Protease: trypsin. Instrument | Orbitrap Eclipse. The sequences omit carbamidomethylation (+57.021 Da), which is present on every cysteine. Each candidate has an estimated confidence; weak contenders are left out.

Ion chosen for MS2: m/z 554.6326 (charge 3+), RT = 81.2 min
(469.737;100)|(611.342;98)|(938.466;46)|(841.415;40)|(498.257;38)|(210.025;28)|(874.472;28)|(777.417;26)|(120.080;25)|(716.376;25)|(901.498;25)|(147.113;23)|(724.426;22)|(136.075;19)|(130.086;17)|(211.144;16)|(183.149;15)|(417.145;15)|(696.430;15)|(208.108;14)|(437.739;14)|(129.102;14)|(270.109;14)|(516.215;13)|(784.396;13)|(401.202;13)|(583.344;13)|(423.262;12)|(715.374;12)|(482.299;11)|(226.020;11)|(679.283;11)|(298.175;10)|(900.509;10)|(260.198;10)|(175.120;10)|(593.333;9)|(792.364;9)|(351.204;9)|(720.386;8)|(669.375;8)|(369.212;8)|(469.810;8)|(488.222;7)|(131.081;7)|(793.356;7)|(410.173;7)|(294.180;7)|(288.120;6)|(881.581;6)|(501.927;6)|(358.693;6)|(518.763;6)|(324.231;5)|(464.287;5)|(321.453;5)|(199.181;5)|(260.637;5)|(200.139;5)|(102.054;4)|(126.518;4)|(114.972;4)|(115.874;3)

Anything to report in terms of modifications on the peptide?
Yes, the peptide carries oxidation on M11.

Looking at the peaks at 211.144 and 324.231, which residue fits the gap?
Delta = 113.087; match: leucine or isoleucine (L/I) (residue mass 113.084).

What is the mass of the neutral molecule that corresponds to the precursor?
1660.876 Da, i.e. (m/z − 1.00728) × 3.

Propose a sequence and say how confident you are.
IPLSAELPGDM(ox)VYIK
Certainty: 99%

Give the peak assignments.
m/z 147.113: y(1)
m/z 260.198: y(2)
m/z 423.262: y(3)
m/z 784.396: y(6)
m/z 841.415: y(7)
m/z 938.466: y(8)
m/z 469.737: y(8)++
m/z 211.144: b(2)
m/z 324.231: b(3)
m/z 482.299: b(5)
m/z 611.342: b(6)
m/z 724.426: b(7)
m/z 129.102: y(1)-H2O
m/z 130.086: y(1)-NH3
m/z 777.417: y(7)-CH4SO
m/z 874.472: y(8)-CH4SO
m/z 437.739: y(8)-CH4SO++
m/z 464.287: b(5)-H2O
m/z 593.333: b(6)-H2O
m/z 183.149: a(2)
m/z 583.344: a(6)
m/z 696.430: a(7)
m/z 270.109: int. PGD
m/z 288.120: int. SAE
m/z 298.175: int. PLS
m/z 369.212: int. PLSA
m/z 401.202: int. LSAE
m/z 410.173: int. M(ox)VY
m/z 417.145: int. PGDM(ox)
m/z 498.257: int. PLSAE
m/z 516.215: int. PGDM(ox)V
m/z 102.054: immonium E
m/z 136.075: immonium Y

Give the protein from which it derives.
Photosynthesis system II assembly factor Ycf48/Hcf136-like domain-containing protein (KIW84_074030, A0A9D4ZY36, Pisum sativum), residues 170 to 184.

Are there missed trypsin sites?
Missed sites: 0.